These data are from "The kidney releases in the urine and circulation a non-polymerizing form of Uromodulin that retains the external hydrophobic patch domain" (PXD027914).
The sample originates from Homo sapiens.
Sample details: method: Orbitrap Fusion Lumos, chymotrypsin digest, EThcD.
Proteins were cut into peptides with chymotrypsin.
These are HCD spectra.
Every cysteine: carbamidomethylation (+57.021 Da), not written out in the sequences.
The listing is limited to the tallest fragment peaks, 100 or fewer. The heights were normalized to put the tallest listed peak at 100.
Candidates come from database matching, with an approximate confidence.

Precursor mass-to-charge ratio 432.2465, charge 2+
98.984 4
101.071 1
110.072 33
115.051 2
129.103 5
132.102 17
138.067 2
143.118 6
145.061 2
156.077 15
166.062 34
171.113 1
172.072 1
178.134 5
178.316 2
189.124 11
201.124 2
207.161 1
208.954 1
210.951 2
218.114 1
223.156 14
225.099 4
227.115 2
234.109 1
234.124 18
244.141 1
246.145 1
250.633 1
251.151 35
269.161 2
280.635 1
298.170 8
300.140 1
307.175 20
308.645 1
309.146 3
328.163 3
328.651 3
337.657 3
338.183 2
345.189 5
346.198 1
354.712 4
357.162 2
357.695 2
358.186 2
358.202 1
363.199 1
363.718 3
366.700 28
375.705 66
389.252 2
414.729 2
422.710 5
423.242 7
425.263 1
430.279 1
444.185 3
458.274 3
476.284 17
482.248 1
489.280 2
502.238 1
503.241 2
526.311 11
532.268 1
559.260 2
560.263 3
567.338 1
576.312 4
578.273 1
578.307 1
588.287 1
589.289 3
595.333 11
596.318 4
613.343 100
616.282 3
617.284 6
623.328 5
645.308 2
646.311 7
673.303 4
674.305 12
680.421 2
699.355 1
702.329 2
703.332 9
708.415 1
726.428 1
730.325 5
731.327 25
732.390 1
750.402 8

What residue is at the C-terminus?
The residue is histidine (H).

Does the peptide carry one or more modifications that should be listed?
No, there is none to report.

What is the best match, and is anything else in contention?
IHSTRIH (secure)

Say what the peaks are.
156.077 is y1, 269.161 is y2, 425.263 is y3, 526.311 is y4, 613.343 is y5, 307.175 is y5^2+, 750.402 is y6, 375.705 is y6^2+, 251.151 is b2, 338.183 is b3, 595.333 is b5, 298.170 is b5^2+, 708.415 is b6, 354.712 is b6^2+, 138.067 is y1-18, 596.318 is y5-17, 732.390 is y6-18, 366.700 is y6-18^2+, 578.307 is b5-17, 346.198 is b6-17^2+, 223.156 is a2, 567.338 is a5, 680.421 is a6, 423.242 is parent-18^2+, 225.099 is int. HS, 345.189 is int. STR, 458.274 is int. STRI, 482.248 is int. HSTR, 110.072 is immonium H

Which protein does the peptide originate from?
Carboxypeptidase E (CPE, P16870), residues 146 to 152.

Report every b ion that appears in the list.
b2, b3, b5 and b6.